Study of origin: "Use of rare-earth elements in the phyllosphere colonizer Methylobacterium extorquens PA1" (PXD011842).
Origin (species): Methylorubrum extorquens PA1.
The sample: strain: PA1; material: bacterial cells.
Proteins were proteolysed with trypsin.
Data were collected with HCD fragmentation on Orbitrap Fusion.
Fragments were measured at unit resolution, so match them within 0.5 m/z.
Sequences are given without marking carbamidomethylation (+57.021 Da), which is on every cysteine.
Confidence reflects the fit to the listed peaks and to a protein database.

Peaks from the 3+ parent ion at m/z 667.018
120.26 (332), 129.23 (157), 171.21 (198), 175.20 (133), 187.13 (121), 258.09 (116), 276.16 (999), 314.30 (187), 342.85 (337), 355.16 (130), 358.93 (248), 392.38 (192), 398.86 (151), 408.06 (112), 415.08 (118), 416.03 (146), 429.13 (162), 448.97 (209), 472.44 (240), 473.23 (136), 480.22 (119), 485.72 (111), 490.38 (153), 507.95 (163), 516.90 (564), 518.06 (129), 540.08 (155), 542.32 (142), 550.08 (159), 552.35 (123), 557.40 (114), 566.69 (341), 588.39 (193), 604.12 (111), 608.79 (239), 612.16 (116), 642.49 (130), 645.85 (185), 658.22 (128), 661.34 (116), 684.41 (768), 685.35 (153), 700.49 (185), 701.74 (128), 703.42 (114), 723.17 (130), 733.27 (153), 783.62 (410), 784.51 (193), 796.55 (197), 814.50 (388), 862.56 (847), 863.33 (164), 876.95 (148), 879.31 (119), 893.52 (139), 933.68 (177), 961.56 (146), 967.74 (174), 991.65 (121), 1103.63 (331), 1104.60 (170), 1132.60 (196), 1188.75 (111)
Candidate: RAAEIGESFAALVGHVDTR, probability 99%
PTMs: none | Formula: C86H139N27O28 | Backbone bonds with an ion: 11 of 18 | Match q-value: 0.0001 | Measured neutral mass: 1998.032 Da | Order not shown by the fragments: R1-G6, E7-S8, V16-D17
Ion assignments:
276.16 → y2
862.56 → b17(2+)
684.41 → y6
516.90 → b10(2+)
783.62 → y7
814.50 → b8
342.85 → y6(2+)
120.26 → F immonium
1103.63 → b11
472.44 → b9-H2O(2+) or y4-H2O
608.79 → b12(2+)
448.97 → y8(2+)
784.51 → y7 13C
392.38 → y7(2+)
314.30 → y5(2+)
967.74 → y9
1104.60 → b11 13C
507.95 → b10-H2O(2+)
129.23 → a1
685.35 → y6 13C
490.38 → y4
961.56 → b9
175.20 → y1
701.74 → y13(2+)
552.35 → b11(2+)
661.34 → precursor-H2O(3+)
408.06 → b8(2+)